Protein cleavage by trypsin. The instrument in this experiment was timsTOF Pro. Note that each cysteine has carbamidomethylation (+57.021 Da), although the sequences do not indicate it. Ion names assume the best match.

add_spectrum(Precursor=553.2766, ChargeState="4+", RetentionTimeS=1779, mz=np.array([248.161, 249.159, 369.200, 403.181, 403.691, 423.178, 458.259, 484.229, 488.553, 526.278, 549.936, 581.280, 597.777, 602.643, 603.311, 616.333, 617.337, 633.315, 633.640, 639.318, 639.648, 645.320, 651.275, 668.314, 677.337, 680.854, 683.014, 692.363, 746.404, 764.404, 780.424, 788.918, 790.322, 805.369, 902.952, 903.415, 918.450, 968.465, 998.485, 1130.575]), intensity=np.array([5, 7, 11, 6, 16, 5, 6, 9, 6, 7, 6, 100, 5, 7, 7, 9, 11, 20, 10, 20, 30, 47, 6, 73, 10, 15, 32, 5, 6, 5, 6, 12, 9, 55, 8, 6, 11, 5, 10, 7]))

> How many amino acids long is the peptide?
19 amino acid residues.

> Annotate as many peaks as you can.
ion	m/z
y3	369.200
y4	484.229
y5	581.280
y6	668.314
y7	805.369
y8	918.450
y11(2+)	616.333
y12(2+)	680.854
y16(2+)	902.952
y17(3+)	645.320
y18(3+)	683.014
b17(3+)	633.640
a2	249.159
int(KESL)	458.259

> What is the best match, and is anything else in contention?
YIESDNKESLIIHSPDGHR
Certainty: 0.99
Alternatives: -

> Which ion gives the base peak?
Peak m/z 581.280 -> y5: the last 5 residues (PDGHR), charge 1+.

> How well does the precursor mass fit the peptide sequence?
Using the theoretical m/z of 553.2764, one obtains an error of +0.4 ppm.

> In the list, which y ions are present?
y3, y4, y5, y6, y7, y8, y11, y12, y16, y17 and y18.

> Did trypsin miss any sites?
1, after K7.